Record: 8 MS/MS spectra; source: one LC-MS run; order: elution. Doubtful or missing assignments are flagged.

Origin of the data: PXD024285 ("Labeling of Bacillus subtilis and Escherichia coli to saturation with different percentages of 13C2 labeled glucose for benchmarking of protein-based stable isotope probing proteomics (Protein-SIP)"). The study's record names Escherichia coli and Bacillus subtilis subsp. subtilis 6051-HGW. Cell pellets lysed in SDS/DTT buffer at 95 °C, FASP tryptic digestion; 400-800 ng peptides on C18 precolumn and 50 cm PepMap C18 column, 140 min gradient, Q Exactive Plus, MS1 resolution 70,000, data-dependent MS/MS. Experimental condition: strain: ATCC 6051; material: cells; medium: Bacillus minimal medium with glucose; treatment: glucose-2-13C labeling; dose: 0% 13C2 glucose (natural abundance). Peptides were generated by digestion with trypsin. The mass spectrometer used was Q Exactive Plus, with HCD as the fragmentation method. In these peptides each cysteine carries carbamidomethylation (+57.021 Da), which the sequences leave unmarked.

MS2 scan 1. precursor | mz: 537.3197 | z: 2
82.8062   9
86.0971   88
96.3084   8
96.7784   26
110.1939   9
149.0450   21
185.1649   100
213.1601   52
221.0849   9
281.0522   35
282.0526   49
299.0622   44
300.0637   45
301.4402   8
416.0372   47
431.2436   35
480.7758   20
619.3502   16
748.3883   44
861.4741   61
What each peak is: 619.3502: y5; 748.3883: y6; 861.4741: y7; 431.2436: y7(2+); 480.7758: y8(2+); 213.1601: b2; 185.1649: a2; 86.0971: imm(L/I)
Peptide matches:
  IVIETTNKR (confidence 99%)
Calculated mass: 1072.6241 Da | Explained intensity: 57% | Bonds covered: 4 of 8 | Protein match: Sublancin immunity protein SunI (sunI, O31989) | Species: Bacillus subtilis

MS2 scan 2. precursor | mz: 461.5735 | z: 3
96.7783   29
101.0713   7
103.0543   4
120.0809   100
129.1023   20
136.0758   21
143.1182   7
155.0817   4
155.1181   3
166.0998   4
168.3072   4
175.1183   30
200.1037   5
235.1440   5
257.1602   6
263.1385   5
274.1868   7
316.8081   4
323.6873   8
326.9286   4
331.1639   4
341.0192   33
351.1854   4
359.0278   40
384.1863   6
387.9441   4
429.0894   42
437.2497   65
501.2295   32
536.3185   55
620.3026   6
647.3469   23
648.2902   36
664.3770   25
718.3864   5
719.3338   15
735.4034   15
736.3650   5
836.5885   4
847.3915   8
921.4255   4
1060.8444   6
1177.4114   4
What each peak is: 175.1183: y1; 274.1868: y2; 437.2497: y3; 536.3185: y4; 664.3770: y5; 501.2295: b5; 719.3338: b7; 847.3915: b8; 257.1602: y2-NH3; 647.3469: y5-NH3; 718.3864: y6-NH3; 200.1037: int. AQ; 235.1440: int. VY-CO; 263.1385: int. VY; 101.0713: imm(Q); 120.0809: imm(F); 136.0758: imm(Y)
Peptide matches:
  KGEDAFAQVYVR (confidence 99%)
Calculated mass: 1381.6990 Da | Explained intensity: 58% | Bonds covered: 6 of 11 | Protein match: 2-isopropylmalate synthase (leuA, P94565) | Species: Bacillus subtilis

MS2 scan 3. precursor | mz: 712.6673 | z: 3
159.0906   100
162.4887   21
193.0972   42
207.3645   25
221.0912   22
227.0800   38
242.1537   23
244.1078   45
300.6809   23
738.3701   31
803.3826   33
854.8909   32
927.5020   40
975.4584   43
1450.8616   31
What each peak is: 927.5020: y8; 803.3826: y14(2+); 975.4584: y18(2+); 244.1078: b2; 159.0906: imm(W)
Peptide matches:
  WGADTMMDLSTGKDIHTTR (confidence 60%)

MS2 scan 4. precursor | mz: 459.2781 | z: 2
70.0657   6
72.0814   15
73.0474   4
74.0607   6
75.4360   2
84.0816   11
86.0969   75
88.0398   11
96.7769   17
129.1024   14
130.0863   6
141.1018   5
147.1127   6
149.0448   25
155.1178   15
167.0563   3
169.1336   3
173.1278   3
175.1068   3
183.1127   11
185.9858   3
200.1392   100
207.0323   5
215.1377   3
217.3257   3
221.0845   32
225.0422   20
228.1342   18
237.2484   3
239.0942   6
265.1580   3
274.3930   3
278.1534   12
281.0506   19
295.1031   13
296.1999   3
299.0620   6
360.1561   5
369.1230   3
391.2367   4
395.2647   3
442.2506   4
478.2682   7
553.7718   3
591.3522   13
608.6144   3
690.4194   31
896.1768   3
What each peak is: 147.1127: y1; 278.1534: y2; 391.2367: y3; 478.2682: y4; 591.3522: y5; 690.4194: y6; 228.1342: b2; 129.1024: y1-H2O; 130.0863: y1-NH3; 200.1392: a2; 72.0814: imm(V); 84.0816: imm(K-NH3); 86.0969: imm(L/I)
Peptide matches:
  NIVLSLMK (confidence 99%)
Calculated mass: 916.5416 Da | Explained intensity: 55% | Bonds covered: 6 of 7 | Protein match: Penicillin-binding protein 1A/1B (ponA, P39793) | Species: Bacillus subtilis

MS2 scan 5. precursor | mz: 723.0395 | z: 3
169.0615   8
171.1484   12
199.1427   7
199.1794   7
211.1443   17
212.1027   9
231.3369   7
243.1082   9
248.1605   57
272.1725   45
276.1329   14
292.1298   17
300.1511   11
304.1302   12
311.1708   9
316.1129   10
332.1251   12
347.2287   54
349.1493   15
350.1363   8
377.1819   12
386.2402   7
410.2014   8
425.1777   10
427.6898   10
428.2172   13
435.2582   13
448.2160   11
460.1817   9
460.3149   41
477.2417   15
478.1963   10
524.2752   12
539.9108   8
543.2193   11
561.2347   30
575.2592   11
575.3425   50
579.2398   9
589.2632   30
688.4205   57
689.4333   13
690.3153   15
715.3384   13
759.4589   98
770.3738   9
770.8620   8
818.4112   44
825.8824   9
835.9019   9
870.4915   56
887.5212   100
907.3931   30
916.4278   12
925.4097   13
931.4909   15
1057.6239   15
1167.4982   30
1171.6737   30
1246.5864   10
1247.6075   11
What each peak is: 248.1605: y2; 347.2287: y3; 460.3149: y4; 575.3425: y5; 688.4205: y6; 759.4589: y7; 887.5212: y8; 1057.6239: y10; 1171.6737: y11; 350.1363: b3; 478.1963: b4; 579.2398: b5; 925.4097: b8; 1167.4982: b11; 870.4915: y8-NH3; 435.2582: y8-H2O(2+); 169.0615: b2-H2O; 332.1251: b3-H2O; 460.1817: b4-H2O; 561.2347: b5-H2O; 907.3931: b8-H2O; 243.1082: int. ANG; 276.1329: int. FQ; 292.1298: int. YQ; 349.1493: int. GYQ; 377.1819: int. QTF; 428.2172: int. QALD; 448.2160: int. TFQA
Peptide matches:
  EGYQTFQAANGLQALDIVTK (confidence 99%)
Calculated mass: 2166.0957 Da | Explained intensity: 65% | Bonds covered: 14 of 19 | Protein match: Sporulation initiation phosphotransferase F (spo0F, P06628) | Species: Bacillus subtilis

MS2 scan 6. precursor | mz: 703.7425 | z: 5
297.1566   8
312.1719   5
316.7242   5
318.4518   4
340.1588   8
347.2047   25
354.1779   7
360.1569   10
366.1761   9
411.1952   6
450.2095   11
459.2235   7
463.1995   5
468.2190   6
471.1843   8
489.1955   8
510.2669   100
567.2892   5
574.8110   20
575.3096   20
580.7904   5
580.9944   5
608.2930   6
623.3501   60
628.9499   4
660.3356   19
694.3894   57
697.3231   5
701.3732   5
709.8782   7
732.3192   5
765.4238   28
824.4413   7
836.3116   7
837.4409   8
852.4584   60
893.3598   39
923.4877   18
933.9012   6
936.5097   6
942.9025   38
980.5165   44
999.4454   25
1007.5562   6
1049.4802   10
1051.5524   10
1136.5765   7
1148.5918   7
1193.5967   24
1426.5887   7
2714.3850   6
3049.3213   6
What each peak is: 347.2047: y3; 510.2669: y4; 623.3501: y5; 694.3894: y6; 765.4238: y7; 852.4584: y8; 923.4877: y9; 980.5165: y10; 1051.5524: y11; 1148.5918: y12; 574.8110: y12(2+); 660.3356: y15(2+); 709.8782: y16(2+); 836.3116: b9; 1426.5887: b14; 893.3598: b17(2+); 942.9025: b18(2+); 999.4454: b19(2+); 933.9012: b18-H2O(2+); 297.1566: int. PAGA; 360.1569: int. PFD; 459.2235: int. PFDV; 489.1955: int. EPFD; 575.3096: y12(2+) 13C
Peptide matches:
  MGSGTDASEFADKEPFDVLVVGGGPAGASAAIYTAR (confidence 90%)
Calculated mass: 3513.6722 Da | Explained intensity: 77% | Bonds covered: 17 of 35 | Protein match: NADH dehydrogenase (ahpF, P42974) | Species: Bacillus subtilis

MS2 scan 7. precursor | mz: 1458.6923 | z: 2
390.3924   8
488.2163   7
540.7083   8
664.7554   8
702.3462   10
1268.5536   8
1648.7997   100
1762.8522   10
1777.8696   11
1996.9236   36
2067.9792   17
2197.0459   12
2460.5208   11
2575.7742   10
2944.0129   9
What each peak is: 1648.7997: y13; 1996.9236: y16; 2067.9792: y17; 2197.0459: y18; 488.2163: b5-H2O; 702.3462: b7-H2O
Peptide matches:
  AGFETLTEAGYQPELAYFECLHELK (confidence 60%)

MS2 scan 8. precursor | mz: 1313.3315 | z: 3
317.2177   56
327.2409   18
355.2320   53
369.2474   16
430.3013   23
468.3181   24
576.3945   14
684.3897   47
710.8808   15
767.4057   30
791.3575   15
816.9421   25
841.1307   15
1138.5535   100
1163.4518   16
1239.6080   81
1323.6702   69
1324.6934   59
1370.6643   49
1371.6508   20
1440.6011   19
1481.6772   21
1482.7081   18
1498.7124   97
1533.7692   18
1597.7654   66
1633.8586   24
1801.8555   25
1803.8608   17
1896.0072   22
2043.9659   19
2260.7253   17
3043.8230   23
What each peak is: 317.2177: y3; 430.3013: y4; 1138.5535: y10; 1239.6080: y11; 1370.6643: y12; 1498.7124: y13; 1597.7654: y14; 1801.8555: y16; 2043.9659: y18; 355.2320: b4; 468.3181: b5; 684.3897: b7; 1323.6702: b13; 1481.6772: y13-NH3; 327.2409: a4; 369.2474: int. GVVI
Peptide matches:
  VGVVITDPALEDNPIVYVNQGFVQMTGYETEEILGK (confidence 90%)
Calculated mass: 3936.9707 Da | Explained intensity: 67% | Bonds covered: 13 of 35 | Protein match: Blue-light photoreceptor (pfyP, O34627) | Species: Bacillus subtilis